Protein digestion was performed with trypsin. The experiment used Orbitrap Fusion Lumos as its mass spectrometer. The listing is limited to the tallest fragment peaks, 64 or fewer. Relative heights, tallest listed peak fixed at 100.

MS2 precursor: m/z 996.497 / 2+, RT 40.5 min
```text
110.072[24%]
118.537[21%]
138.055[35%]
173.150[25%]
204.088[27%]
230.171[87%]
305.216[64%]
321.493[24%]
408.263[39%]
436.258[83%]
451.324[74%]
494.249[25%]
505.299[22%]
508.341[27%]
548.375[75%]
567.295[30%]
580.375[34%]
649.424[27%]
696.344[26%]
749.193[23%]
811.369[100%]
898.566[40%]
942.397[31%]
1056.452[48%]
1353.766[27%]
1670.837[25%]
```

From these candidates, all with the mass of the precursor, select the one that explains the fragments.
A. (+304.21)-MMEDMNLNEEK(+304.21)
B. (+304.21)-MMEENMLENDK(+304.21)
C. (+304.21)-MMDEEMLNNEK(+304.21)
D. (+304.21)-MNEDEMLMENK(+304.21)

The peptide is (+304.21)-MMEDMNLNEEK(+304.21) (A).

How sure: 99%
Fragment assignments: [(811.369, "b4"), (436.258, "b1"), (451.324, "y1"), (305.216, "tag ion"), (1056.452, "b6"), (408.263, "a1"), (942.397, "b5"), (567.295, "b2"), (696.344, "b3")]